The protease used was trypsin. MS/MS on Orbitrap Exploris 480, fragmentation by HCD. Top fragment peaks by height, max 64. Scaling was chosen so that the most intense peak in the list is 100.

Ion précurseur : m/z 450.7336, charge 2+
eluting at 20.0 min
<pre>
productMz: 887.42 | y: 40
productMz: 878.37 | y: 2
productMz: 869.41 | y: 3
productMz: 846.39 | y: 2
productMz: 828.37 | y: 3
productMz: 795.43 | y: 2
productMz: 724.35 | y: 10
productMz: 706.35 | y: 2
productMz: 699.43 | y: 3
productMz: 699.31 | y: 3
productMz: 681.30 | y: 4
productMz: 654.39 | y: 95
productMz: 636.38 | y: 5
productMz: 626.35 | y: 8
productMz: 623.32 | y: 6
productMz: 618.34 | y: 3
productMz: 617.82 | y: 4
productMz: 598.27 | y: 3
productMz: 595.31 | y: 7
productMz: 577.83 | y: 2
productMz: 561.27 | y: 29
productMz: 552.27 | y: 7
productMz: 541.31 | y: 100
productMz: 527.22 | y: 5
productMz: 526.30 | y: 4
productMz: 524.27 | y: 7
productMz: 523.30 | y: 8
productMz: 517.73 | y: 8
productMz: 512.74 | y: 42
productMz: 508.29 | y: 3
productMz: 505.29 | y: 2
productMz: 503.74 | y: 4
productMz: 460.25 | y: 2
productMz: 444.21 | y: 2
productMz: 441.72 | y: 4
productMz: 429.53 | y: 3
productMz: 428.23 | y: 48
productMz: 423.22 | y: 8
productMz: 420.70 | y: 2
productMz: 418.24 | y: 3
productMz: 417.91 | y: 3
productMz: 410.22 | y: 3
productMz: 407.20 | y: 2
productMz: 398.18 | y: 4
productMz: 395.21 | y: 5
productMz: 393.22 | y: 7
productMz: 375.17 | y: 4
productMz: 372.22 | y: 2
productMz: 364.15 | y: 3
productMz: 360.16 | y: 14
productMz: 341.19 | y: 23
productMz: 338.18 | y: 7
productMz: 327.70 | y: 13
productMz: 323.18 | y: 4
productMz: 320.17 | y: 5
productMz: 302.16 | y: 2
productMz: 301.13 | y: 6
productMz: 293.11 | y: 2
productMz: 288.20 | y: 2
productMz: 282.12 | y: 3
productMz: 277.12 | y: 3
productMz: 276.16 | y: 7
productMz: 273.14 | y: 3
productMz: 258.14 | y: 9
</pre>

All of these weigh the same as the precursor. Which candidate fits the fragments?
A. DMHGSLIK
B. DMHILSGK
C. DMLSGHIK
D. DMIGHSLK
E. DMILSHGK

The answer is E.

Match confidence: high
Fragment matches: y3 = 341.19, y4 = 428.23, y5 = 541.31, y6 = 654.39, y6++ = 327.70, y7++ = 393.22, b3 = 360.16, y3-H2O = 323.18, y4-H2O = 410.22, y5-H2O = 523.30, y6-H2O = 636.38, internal SHG = 282.12, internal LSH-H2O = 320.17, internal LSH = 338.18, internal LSHG = 395.21